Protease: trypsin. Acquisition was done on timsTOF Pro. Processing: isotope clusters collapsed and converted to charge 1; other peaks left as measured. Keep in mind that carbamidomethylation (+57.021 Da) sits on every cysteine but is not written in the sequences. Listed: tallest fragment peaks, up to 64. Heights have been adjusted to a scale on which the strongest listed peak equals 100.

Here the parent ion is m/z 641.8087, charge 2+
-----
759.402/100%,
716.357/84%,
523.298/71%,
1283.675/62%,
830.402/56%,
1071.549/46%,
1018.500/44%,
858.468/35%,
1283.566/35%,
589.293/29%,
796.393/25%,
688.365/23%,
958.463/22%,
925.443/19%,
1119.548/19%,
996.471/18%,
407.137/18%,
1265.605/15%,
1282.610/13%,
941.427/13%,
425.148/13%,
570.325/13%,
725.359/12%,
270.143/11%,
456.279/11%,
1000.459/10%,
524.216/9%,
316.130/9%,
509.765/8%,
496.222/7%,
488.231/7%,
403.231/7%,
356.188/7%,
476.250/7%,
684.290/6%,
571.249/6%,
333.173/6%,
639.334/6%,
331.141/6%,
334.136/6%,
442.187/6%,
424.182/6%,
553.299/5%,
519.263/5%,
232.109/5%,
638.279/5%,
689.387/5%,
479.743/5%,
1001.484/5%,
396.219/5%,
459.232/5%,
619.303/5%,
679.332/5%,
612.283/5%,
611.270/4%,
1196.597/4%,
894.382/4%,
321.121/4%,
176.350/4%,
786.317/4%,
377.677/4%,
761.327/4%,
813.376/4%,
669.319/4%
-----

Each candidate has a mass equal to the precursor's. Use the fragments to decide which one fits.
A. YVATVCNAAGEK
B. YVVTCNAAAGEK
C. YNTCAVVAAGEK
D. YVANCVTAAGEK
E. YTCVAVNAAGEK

E, peptide YTCVAVNAAGEK. Tally of matched b and y ions: 3 for A, 2 for B, 2 for C, 2 for D and 9 for E.

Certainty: confident, 99%
Interpreted peaks:
333.17  y3
589.29  y6
688.37  y7
759.40  y8
858.47  y9
1018.50  y10
1119.55  y11
425.15  b3
524.22  b4
1001.48  y10-NH3
407.14  b3-H2O
496.22  a4
1282.61  p
331.14  internal CVA